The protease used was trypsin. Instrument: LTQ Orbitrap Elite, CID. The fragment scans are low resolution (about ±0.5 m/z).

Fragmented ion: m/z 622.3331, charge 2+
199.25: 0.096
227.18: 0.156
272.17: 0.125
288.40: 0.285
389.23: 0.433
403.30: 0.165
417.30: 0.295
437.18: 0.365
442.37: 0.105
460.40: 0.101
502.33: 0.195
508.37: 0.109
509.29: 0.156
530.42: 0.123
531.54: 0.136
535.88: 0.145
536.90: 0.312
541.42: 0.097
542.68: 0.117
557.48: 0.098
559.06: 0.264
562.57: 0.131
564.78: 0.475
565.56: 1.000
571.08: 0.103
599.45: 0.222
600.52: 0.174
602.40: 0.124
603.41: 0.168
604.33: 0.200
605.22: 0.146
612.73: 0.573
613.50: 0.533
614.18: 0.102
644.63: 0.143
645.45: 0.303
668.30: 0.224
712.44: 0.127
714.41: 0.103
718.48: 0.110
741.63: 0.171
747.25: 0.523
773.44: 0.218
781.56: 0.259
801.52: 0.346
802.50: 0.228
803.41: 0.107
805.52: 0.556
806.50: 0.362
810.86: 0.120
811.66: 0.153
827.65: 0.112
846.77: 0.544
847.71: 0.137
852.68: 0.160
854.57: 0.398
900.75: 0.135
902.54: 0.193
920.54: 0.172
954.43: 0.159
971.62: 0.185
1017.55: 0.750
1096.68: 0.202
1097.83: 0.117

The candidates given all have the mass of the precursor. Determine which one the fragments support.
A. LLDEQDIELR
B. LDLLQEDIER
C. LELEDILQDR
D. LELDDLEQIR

A, i.e. LLDEQDIELR. Matches among the b and y ions: 13 for A, 6 for B, 5 for C and 3 for D.

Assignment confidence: 99%
Identified fragments: {"a2": 199.25, "b2": 227.18, "y2": 288.40, "y3": 417.30, "y8^2": 509.29, "y4": 530.42, "b5": 599.45, "y5": 645.45, "b6": 714.41, "y6": 773.44, "y7": 902.54, "y8": 1017.55}